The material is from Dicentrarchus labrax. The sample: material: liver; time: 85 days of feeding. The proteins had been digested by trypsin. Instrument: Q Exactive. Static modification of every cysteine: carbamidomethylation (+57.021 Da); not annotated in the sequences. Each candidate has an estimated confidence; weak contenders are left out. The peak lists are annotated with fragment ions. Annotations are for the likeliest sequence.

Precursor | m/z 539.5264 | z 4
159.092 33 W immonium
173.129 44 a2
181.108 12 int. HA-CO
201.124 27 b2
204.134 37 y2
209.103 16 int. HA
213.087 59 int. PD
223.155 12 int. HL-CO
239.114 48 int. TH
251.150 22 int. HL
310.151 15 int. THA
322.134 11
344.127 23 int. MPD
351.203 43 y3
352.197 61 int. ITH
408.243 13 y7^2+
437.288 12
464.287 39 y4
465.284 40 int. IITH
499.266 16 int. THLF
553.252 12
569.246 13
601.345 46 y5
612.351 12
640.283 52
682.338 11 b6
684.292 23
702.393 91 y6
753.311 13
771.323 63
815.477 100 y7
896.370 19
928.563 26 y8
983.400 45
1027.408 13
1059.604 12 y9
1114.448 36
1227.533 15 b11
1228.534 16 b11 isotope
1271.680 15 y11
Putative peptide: ISGWTHAMPDMIITHLFGK
Assignment confidence: secure
Other possibilities: none
Modified residues: none | Elemental formula: C99H151N25O25S2 | Explained intensity: 73% | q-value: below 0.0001 | Precursor neutral mass: 2154.076 Da